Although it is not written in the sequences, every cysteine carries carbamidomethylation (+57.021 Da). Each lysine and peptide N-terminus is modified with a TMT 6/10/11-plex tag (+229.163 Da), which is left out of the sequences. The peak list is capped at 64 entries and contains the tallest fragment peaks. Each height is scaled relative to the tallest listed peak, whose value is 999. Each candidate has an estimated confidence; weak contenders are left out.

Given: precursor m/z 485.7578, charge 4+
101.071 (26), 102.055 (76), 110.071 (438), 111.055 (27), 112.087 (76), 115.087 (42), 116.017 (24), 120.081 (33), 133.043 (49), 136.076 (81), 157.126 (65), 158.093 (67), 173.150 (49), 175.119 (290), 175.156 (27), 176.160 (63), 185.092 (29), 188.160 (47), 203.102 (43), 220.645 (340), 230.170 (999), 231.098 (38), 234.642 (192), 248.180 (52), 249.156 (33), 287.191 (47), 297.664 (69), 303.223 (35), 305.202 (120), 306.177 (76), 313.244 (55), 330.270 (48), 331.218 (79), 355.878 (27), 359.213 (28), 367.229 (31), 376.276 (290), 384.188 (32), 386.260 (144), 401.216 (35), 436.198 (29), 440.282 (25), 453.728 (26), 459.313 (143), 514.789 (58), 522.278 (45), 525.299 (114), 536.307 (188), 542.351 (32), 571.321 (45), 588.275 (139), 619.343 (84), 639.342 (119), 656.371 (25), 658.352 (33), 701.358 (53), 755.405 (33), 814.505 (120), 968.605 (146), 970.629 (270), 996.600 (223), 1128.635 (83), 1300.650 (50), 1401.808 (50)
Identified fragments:
imm H 110.071
imm C(cam) 133.043
whole tag 230.170
b2++ 234.642
a1+ 303.223
b1+ 331.218
y1+ 376.276
y4-NH3++ 384.188
a2+ 440.282
b3+ 525.299
y2+ 536.307
y3-CH4SO+ 619.343
b4+ 639.342
a5+ 968.605
b5+ 996.600
Sequence: THGNKCTM[Oxidation]CK 99%
Modified residues: oxidation on M8
Elemental formula: C71[13C]12H141N20[15N]3O23S3
Monoisotopic mass: 1939.0046 Da
Precursor error: -1.3 ppm
Explained intensity: 47%
Protein: Serine protease inhibitor Kazal-type 5 (SPINK5, Q9NQ38)
Protein positions: 802-811
Organism: Homo sapiens

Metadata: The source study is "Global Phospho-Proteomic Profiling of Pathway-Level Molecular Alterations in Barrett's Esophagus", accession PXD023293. Species sampled: Homo sapiens. The sample: material: esophageal biopsy; multiplexed: Barrett's esophagus, paired adjacent normal and non-Barrett's control biopsies. Digestion enzyme: trypsin. The data come from Q Exactive HF-X. Note that fragments of known charge are reported as if singly charged.